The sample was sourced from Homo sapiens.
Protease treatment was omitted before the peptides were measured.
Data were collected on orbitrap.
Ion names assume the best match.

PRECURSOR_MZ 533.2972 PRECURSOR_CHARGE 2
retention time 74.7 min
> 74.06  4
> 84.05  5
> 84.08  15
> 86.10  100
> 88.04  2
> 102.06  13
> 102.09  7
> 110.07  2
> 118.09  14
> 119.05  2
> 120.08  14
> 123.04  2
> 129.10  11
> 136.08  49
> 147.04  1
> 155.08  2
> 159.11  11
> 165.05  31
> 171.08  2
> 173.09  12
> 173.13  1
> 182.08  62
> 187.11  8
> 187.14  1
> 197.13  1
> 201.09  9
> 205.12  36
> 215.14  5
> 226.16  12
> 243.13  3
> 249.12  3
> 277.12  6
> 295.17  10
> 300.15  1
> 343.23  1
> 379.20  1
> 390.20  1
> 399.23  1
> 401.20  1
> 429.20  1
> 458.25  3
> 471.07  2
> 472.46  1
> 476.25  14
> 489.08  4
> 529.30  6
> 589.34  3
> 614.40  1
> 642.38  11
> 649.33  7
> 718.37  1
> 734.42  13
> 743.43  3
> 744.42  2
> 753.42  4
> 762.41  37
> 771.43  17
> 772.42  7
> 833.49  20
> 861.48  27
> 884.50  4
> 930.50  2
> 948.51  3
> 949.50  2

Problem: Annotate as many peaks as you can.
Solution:
182.08  y1 +Y
295.17  y2 +L
343.23  b3 +KTL
529.30  b5 +DA
642.38  b6 +I
771.43  b7 +E
884.50  b8 +L
753.42  b7-H2O
743.43  a7
187.14  internal-TL-CO
197.13  internal-TL-H2O
215.14  internal-TL
243.13  internal-IE
300.15  internal-LDA
401.20  internal-TLDA
74.06  imm. T
84.05  imm. E-H2O
84.08  imm. K-NH3
86.10  imm. L/I
88.04  imm. D
102.06  imm. E
136.08  imm. Y

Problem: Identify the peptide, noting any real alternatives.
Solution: KTLDAIELY (prob. 0.99)

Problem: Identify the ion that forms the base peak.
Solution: m/z 86.10 = imm. L/I; the immonium ion of leucine or isoleucine.